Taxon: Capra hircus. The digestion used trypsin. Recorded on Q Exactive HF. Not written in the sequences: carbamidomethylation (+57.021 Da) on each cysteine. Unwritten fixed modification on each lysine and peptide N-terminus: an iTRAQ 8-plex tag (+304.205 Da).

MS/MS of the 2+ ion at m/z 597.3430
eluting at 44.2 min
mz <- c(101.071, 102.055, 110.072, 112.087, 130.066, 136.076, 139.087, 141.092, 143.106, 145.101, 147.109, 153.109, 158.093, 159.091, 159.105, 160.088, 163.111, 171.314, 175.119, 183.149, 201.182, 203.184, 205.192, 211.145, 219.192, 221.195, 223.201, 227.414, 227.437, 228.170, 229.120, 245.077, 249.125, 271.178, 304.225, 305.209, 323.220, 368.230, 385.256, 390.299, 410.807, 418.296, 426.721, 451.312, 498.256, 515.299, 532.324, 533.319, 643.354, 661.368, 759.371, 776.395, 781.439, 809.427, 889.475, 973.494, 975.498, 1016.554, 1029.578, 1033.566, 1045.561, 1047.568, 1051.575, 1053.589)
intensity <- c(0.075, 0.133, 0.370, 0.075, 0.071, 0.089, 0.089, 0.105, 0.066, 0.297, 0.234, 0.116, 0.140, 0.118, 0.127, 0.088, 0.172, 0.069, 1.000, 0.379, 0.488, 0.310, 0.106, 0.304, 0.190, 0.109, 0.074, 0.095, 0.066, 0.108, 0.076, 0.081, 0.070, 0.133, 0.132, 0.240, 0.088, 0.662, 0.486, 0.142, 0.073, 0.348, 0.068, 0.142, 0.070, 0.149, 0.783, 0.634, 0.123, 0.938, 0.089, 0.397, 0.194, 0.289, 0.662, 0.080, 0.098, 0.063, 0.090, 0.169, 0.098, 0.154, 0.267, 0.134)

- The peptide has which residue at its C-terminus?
  Arginine (R).

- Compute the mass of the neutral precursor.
  Subtract 1.00728 from the m/z and multiply the result by 2: 1192.671 Da.

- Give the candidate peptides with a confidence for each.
  1. IDEFPIR [95%]

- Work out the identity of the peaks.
  imm. E at 102.055, imm. R-NH3 at 112.087, y1-NH3 at 158.093, y1 at 175.119, int PI-CO at 183.149, int PI at 211.145, int DE at 245.077, y2-NH3 at 271.178, y3-NH3 at 368.230, y3 at 385.256, a1 at 390.299, b1 at 418.296, y4-NH3 at 515.299, y4 at 532.324, b2 at 533.319, y5-H2O at 643.354, y5 at 661.368, y6-NH3 at 759.371, y6 at 776.395, a4 at 781.439, b4 at 809.427

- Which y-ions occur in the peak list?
  y1, y3, y4, y5 and y6.

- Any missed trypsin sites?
  It has none.

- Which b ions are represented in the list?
  b1, b2 and b4.